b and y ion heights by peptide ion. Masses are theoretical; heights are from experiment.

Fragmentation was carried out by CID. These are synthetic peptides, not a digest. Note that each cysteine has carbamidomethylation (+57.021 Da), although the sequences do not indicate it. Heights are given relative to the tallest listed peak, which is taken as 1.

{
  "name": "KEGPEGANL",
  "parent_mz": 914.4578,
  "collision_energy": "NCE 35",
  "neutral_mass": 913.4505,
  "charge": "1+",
  "ms2": {"786.363": [0.27, "y8"], "783.363": [0.58, "b8"], "669.320": [0.82, "b7"], "657.320": [1.00, "y7"], "600.299": [0.51, "y6"], "598.283": [0.13, "b6"], "541.262": [0.56, "b5"], "503.246": [0.02, "y5"], "412.219": [0.19, "b4"], "315.166": [0.03, "b3"], "258.145": [0.02, "b2"]}
}

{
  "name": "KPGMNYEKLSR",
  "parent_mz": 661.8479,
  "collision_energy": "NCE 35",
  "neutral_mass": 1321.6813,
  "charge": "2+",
  "ms2": {"1194.594": [0.22, "y10"], "1148.577": [0.05, "b10"], "1097.541": [0.25, "y9"], "1061.545": [0.04, "b9"], "1040.519": [0.09, "y8"], "948.461": [0.03, "b8"], "909.479": [0.10, "y7"], "820.366": [0.10, "b7"], "795.436": [0.08, "y6"], "632.373": [0.13, "y5"], "597.800": [1.00, "y10²⁺"], "574.792": [0.01, "b10²⁺"], "549.274": [0.08, "y9²⁺"], "531.276": [0.01, "b9²⁺"], "528.260": [0.03, "b5"], "520.763": [0.05, "y8²⁺"], "503.330": [0.17, "y4"], "455.243": [0.01, "y7²⁺"], "414.217": [0.04, "b4"], "375.235": [0.05, "y3"], "262.151": [0.04, "y2"], "226.155": [0.05, "b2"]}
}

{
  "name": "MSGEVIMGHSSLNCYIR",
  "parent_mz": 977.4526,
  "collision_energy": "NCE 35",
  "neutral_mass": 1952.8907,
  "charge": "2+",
  "ms2": {"1779.786": [0.09, "b16"], "1666.702": [0.03, "b15"], "1549.761": [0.04, "y13"], "1503.639": [0.02, "b14"], "1450.693": [0.30, "y12"], "1343.608": [0.08, "b13"], "1337.609": [0.83, "y11"], "1229.565": [0.10, "b12"], "1206.568": [1.00, "y10"], "1149.547": [0.41, "y9"], "1116.481": [0.03, "b11"], "1029.449": [0.15, "b10"], "1012.488": [0.66, "y8"], "942.417": [0.29, "b9"], "925.456": [0.31, "y7"], "911.932": [0.11, "y16²⁺"], "890.397": [0.02, "b16²⁺"], "868.416": [0.18, "y15²⁺"], "839.906": [0.03, "y14²⁺"], "838.424": [0.13, "y6"], "805.358": [0.04, "b8"], "775.384": [0.17, "y13²⁺"], "748.337": [0.06, "b7"], "725.340": [0.30, "y5"], "672.308": [0.02, "b13²⁺"], "669.308": [0.05, "y11²⁺"], "617.296": [0.10, "b6"], "611.297": [0.09, "y4"], "603.788": [0.02, "y10²⁺"], "575.277": [0.04, "y9²⁺"], "504.212": [0.05, "b5"], "451.266": [0.04, "y3"], "405.144": [0.04, "b4"]}
}

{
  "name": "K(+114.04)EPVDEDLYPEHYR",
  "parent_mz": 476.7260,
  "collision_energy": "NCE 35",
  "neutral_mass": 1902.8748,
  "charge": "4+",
  "ms2": {"927.405": [0.02, "b7"], "812.378": [0.02, "b6"], "766.854": [0.11, "y12²⁺"], "718.328": [0.03, "y11²⁺"], "701.337": [0.07, "y5"], "683.336": [0.19, "b5"], "668.794": [1.00, "y10²⁺"], "650.806": [0.05, "b10²⁺"], "611.280": [0.35, "y9²⁺"], "604.284": [0.02, "y4"], "602.280": [0.20, "b9²⁺"], "577.262": [0.03, "b13³⁺"], "568.309": [0.34, "b4"], "554.586": [0.04, "y13³⁺"], "546.759": [0.73, "y8²⁺"], "522.907": [0.01, "b12³⁺"], "520.748": [0.12, "b8²⁺"], "511.572": [0.99, "y12³⁺"], "489.246": [0.56, "y7²⁺"], "469.241": [0.06, "b3"], "464.206": [0.27, "b7²⁺"], "446.198": [0.76, "y10³⁺"], "432.704": [0.66, "y6²⁺"], "407.856": [0.25, "y9³⁺"], "406.693": [0.26, "b6²⁺"], "372.188": [0.24, "b2"], "364.842": [0.11, "y8³⁺"], "351.172": [0.40, "y5²⁺"], "342.172": [0.31, "b5²⁺"], "338.182": [0.01, "y2"], "326.500": [0.06, "y7³⁺"], "302.646": [0.01, "y4²⁺"], "284.658": [0.15, "b4²⁺"], "235.124": [0.01, "b3²⁺"], "186.598": [0.03, "b2²⁺"], "175.119": [0.04, "y1"], "169.595": [0.02, "y2²⁺"]}
}

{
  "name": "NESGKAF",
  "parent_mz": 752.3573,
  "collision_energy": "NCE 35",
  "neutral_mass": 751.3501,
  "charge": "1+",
  "ms2": {"638.314": [0.08, "y6"], "587.278": [1.00, "b6"], "516.241": [0.50, "b5"], "509.272": [0.27, "y5"], "422.240": [0.05, "y4"], "388.146": [0.10, "b4"], "365.218": [0.06, "y3"], "331.125": [0.08, "b3"], "244.093": [0.16, "b2"]}
}

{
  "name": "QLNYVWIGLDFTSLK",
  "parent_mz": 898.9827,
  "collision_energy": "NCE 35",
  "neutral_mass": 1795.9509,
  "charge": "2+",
  "ms2": {"1555.816": [0.03, "y13"], "1441.773": [0.03, "y12"], "1349.689": [0.62, "b11"], "1202.620": [0.73, "b10"], "1087.594": [0.49, "b9"], "974.509": [1.00, "b8"], "880.477": [0.41, "y8"], "834.953": [0.05, "y14²⁺"], "823.456": [0.22, "y7"], "804.404": [0.11, "b6"], "721.390": [0.08, "y12²⁺"], "710.372": [0.05, "y6"], "639.858": [0.03, "y11²⁺"], "595.345": [0.30, "y5"], "448.277": [0.35, "y4"], "440.742": [0.05, "y8²⁺"], "412.232": [0.05, "y7²⁺"]}
}

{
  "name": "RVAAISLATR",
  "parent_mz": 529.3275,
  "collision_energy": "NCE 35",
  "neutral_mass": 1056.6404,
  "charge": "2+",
  "ms2": {"901.547": [1.00, "y9"], "883.536": [0.62, "b9"], "802.478": [0.73, "y8"], "782.488": [0.77, "b8"], "731.441": [0.20, "y7"], "711.451": [0.54, "b7"], "660.404": [0.14, "y6"], "598.367": [0.26, "b6"], "547.320": [0.20, "y5"], "511.335": [0.60, "b5"], "460.288": [0.08, "y4"], "442.272": [0.06, "b9²⁺"], "398.251": [0.07, "b4"], "391.748": [0.04, "b8²⁺"], "356.229": [0.05, "b7²⁺"], "347.204": [0.13, "y3"], "330.706": [0.02, "y6²⁺"], "327.214": [0.05, "b3"], "299.687": [0.04, "b6²⁺"], "276.167": [0.05, "y2"], "256.177": [0.04, "b2"], "175.119": [0.31, "y1"]}
}

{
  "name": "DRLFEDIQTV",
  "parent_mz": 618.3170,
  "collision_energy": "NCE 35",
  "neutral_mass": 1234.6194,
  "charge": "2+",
  "ms2": {"1118.548": [0.03, "b9"], "1017.500": [0.40, "b8"], "964.499": [0.02, "y8"], "889.441": [0.29, "b7"], "851.415": [0.01, "y7"], "776.357": [0.06, "b6"], "704.346": [0.03, "y6"], "661.330": [0.08, "b5"], "575.304": [0.04, "y5"], "560.803": [0.02, "y9²⁺"], "559.777": [1.00, "b9²⁺"], "532.288": [0.05, "b4"], "509.254": [0.07, "b8²⁺"], "460.277": [0.02, "y4"], "445.224": [0.02, "b7²⁺"], "385.219": [0.02, "b3"], "347.193": [0.09, "y3"], "219.134": [0.10, "y2"]}
}

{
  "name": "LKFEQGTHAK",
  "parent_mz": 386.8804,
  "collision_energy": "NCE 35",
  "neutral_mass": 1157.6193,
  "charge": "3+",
  "ms2": {"641.337": [0.07, "y6"], "523.275": [0.21, "y9²⁺"], "518.297": [0.04, "b4"], "513.278": [0.18, "y5"], "506.764": [0.03, "b9²⁺"], "471.246": [0.04, "b8²⁺"], "459.227": [1.00, "y8²⁺"], "456.257": [0.04, "y4"], "355.209": [0.03, "y3"], "352.192": [0.03, "b6²⁺"], "323.682": [0.03, "b5²⁺"], "321.172": [0.07, "y6²⁺"], "259.652": [0.02, "b4²⁺"], "257.143": [0.02, "y5²⁺"], "242.186": [0.10, "b2"], "228.632": [0.02, "y4²⁺"], "218.150": [0.03, "y2"]}
}

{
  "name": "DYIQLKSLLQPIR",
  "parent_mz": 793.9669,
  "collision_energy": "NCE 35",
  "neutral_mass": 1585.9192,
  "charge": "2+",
  "ms2": {"1412.815": [0.06, "b12"], "1202.678": [0.14, "b10"], "1195.752": [0.16, "y10"], "1074.619": [0.10, "b9"], "1067.693": [0.30, "y9"], "961.535": [0.06, "b8"], "954.609": [0.64, "y8"], "848.451": [0.07, "b7"], "826.515": [1.00, "y7"], "761.419": [0.26, "b6"], "739.482": [0.28, "y6"], "736.453": [0.49, "y12²⁺"], "706.911": [0.05, "b12²⁺"], "654.922": [0.21, "y11²⁺"], "650.369": [0.03, "b11²⁺"], "633.324": [0.25, "b5"], "626.398": [0.25, "y5"], "601.843": [0.02, "b10²⁺"], "598.380": [0.11, "y10²⁺"], "537.813": [0.03, "b9²⁺"], "534.350": [0.06, "y9²⁺"], "520.240": [0.14, "b4"], "513.314": [0.25, "y4"], "481.271": [0.05, "b8²⁺"], "477.808": [0.04, "y8²⁺"], "392.182": [0.17, "b3"], "385.256": [0.33, "y3"], "370.245": [0.02, "y6²⁺"], "288.203": [0.03, "y2"], "279.098": [0.13, "b2"]}
}

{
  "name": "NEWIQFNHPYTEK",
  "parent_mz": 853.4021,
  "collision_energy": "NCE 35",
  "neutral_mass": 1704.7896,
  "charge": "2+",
  "ms2": {"1559.691": [0.07, "b12"], "1462.711": [0.06, "y11"], "1430.649": [0.03, "b11"], "1329.601": [0.22, "b10"], "1276.632": [0.44, "y10"], "1163.548": [0.67, "y9"], "1069.485": [0.57, "b8"], "1035.489": [0.53, "y8"], "932.426": [0.05, "b7"], "888.421": [0.29, "y7"], "818.383": [0.15, "b6"], "796.381": [0.17, "y12²⁺"], "780.349": [0.03, "b12²⁺"], "774.378": [0.28, "y6"], "731.859": [1.00, "y11²⁺"], "715.828": [0.01, "b11²⁺"], "671.315": [0.05, "b5"], "665.304": [0.02, "b10²⁺"], "638.820": [0.30, "y10²⁺"], "637.319": [0.92, "y5"], "582.278": [0.04, "y9²⁺"], "543.256": [0.20, "b4"], "540.266": [0.09, "y4"], "535.246": [0.02, "b8²⁺"], "430.172": [0.61, "b3"], "377.203": [0.21, "y3"], "276.155": [0.01, "y2"], "244.093": [0.01, "b2"]}
}

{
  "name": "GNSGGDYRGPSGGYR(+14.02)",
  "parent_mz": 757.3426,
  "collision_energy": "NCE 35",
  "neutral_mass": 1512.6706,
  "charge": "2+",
  "ms2": {"1325.551": [0.06, "b14"], "1162.487": [0.02, "b13"], "1105.466": [0.01, "b12"], "1026.512": [0.01, "y9"], "864.359": [0.02, "b9"], "807.338": [0.06, "b8"], "707.347": [0.19, "y7"], "671.810": [0.05, "y13²⁺"], "663.279": [0.03, "b14²⁺"], "651.237": [0.02, "b7"], "650.326": [0.05, "y6"], "628.294": [0.02, "y12²⁺"], "599.784": [0.02, "y11²⁺"], "571.273": [0.01, "y10²⁺"], "553.273": [0.01, "y5"], "513.759": [1.00, "y9²⁺"], "488.174": [0.01, "b6"], "466.241": [0.02, "y4"], "432.228": [0.01, "y8²⁺"], "409.219": [0.01, "y3"]}
}

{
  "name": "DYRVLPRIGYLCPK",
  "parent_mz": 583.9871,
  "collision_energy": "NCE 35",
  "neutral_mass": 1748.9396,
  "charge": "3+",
  "ms2": {"850.449": [0.07, "y7"], "753.898": [1.00, "b12²⁺"], "737.365": [0.07, "y6"], "673.883": [0.20, "b11²⁺"], "658.381": [0.20, "y11²⁺"], "617.341": [0.07, "b10²⁺"], "608.847": [0.13, "y10²⁺"], "552.305": [0.07, "y9²⁺"], "244.166": [0.13, "y2"]}
}

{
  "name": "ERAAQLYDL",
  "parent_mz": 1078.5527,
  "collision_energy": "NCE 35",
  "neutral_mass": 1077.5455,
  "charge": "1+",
  "ms2": {"949.510": [0.25, "y8"], "947.458": [1.00, "b8"], "832.431": [0.06, "b7"], "669.368": [0.02, "b6"], "556.284": [0.02, "b5"]}
}